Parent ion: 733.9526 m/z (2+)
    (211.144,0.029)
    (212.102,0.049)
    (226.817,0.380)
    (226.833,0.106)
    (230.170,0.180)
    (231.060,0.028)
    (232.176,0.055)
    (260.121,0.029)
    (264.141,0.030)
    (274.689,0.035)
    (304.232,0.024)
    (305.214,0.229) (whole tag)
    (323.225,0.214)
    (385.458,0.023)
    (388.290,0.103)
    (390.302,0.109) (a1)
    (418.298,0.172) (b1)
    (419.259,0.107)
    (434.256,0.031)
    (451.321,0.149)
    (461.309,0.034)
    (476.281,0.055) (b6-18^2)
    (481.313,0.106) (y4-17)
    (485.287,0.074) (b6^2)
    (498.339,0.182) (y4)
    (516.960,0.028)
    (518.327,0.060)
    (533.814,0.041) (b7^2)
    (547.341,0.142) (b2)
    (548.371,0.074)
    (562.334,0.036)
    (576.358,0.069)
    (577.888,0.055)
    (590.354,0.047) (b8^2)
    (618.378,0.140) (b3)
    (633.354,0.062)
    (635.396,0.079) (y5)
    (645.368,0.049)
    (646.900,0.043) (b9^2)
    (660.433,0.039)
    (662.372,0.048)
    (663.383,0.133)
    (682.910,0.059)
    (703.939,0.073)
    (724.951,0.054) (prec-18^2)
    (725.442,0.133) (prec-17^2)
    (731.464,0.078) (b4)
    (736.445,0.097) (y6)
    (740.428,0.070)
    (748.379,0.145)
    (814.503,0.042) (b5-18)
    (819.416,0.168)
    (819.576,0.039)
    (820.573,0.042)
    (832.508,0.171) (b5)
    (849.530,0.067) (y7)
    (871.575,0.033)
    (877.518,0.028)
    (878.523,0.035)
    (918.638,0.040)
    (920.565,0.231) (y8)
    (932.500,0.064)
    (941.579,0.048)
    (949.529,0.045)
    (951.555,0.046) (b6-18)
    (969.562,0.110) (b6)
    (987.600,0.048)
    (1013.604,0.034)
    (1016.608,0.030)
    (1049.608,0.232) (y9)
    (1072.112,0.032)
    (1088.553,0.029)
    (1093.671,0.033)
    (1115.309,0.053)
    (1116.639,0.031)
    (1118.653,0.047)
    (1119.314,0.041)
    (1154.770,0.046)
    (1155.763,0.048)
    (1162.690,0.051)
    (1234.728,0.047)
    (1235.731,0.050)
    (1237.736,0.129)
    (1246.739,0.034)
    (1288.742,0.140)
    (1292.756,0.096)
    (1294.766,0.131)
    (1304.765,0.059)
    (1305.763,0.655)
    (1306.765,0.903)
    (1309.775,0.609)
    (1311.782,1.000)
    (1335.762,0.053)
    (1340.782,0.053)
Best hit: [+304.2071]-LEAITHPLIR - 99%
Modifications: a TMTpro tag on the N-terminus
Formula: C61[13C]7H116N16[15N]2O17
Theoretical neutral mass: 1465.8941 Da
Precursor error: -2.4 ppm
Bonds covered: 9 of 9
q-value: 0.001
Source protein: Dephospho-CoA kinase (coaE, Q6MIK8)
Position in protein: 83-92
Residues the ladder does not order: none

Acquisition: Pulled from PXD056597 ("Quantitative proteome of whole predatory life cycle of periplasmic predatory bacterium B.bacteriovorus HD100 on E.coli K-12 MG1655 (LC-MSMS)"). In terms of species, the sample is from Bdellovibrio bacteriovorus HD100. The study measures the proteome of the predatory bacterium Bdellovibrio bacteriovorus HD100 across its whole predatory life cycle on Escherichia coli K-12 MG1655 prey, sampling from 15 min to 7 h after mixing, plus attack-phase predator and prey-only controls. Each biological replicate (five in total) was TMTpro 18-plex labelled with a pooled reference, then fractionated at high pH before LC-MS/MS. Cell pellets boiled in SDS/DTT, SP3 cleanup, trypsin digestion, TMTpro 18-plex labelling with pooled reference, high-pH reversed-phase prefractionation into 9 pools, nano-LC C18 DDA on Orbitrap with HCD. The sample: strain: HD100 and K-12 MG1655; material: cell pellet; genotype: wild type; medium: Ca/HEPES buffer. Proteolysis: trypsin. Note that the instrument was Orbitrap Fusion Lumos.